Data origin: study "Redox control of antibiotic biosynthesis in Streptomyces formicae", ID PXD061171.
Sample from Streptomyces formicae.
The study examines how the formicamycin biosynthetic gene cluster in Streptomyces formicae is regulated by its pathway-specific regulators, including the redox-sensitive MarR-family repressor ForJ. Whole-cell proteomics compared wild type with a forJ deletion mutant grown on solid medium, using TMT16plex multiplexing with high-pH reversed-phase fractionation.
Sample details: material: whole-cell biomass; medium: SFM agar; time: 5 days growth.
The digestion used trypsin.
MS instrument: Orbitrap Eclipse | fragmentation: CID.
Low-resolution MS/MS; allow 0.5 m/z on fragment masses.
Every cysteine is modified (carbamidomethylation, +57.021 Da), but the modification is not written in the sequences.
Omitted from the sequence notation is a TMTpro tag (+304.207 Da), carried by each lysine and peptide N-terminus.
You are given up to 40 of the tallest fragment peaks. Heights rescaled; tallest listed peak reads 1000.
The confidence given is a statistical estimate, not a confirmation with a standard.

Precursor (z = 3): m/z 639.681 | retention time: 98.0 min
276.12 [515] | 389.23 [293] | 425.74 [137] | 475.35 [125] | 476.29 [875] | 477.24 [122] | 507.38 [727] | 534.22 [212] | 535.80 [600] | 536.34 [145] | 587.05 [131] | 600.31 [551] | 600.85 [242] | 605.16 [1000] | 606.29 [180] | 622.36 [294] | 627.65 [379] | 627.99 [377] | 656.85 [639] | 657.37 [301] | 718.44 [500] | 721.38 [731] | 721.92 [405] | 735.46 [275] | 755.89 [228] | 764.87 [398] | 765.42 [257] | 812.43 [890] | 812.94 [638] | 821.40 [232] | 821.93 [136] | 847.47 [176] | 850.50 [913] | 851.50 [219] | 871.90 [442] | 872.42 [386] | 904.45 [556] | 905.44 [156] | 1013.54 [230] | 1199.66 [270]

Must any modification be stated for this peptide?
The answer is no.

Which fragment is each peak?
276.12 → y(2)
389.23 → y(3)
476.29 → y(4)
605.16 → y(5)
718.44 → y(6)
847.47 → y(7)
904.45 → y(8)
534.22 → y(9)++
475.35 → b(2)
622.36 → b(3)
735.46 → b(4)
850.50 → b(5)
425.74 → b(5)++
1013.54 → b(6)
535.80 → b(7)++
1199.66 → b(8)
600.31 → b(8)++
656.85 → b(9)++
721.38 → b(10)++
764.87 → b(11)++
821.40 → b(12)++
871.90 → b(13)++
755.89 → b(11)-H2O++
812.43 → b(12)-H2O++
477.24 → y(4) iso1
606.29 → y(5) iso1
851.50 → b(5) iso1
905.44 → y(8) iso1

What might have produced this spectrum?
GIFLDYGELESLTR
Certainty: 99%
Could also be: none found

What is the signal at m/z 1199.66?
The ion observed at m/z 1199.66 is b(8). It represents the first 8 residues (GIFLDYGE), charge 1+.

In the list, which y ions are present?
y2, y3, y4, y5, y6, y7, y8 and y9.